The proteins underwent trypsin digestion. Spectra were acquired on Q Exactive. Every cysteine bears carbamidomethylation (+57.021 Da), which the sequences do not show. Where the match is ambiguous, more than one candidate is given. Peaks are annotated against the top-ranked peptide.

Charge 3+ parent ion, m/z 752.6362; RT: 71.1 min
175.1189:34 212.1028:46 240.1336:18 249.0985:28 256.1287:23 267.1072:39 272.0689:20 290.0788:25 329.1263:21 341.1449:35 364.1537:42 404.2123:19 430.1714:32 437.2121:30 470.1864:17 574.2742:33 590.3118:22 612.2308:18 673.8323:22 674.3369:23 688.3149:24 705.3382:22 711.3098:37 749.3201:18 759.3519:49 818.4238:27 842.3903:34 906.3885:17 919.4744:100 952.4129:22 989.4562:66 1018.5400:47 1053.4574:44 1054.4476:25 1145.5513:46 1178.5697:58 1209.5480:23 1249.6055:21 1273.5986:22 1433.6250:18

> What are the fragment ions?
{"y(1)+": 175.1189, "y(3)+": 437.2121, "y(4)+": 574.2742, "y(5)+": 688.3149, "y(6)+": 759.3519, "y(7)+": 906.3885, "y(8)+": 1053.4574, "y(10)+": 1209.5480, "y(13)++": 749.3201, "b(2)+": 290.0788, "y(7)-CH4SO+": 842.3903, "y(8)-CH4SO+": 989.4562, "y(10)-CH4SO+": 1145.5513, "y(12)-CH4SO+": 1273.5986, "b(2)-H2O+": 272.0689, "int(PNE)": 341.1449, "int(PNEE)": 470.1864}

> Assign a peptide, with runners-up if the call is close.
{"ECPNEECGAGVFM[Oxidation]ANHFDR": "99%"}
Another precursor seems to contribute: TGPACVTLDSVDAAK (2+), giving b(3)+ 256.1287, y(4)+ 404.2123, y(6)+ 590.3118, y(7)+ 705.3382, y(8)+ 818.4238, y(9)+ 919.4744, y(10)+ 1018.5400, y(11)+ 1178.5697, y(12)+ 1249.6055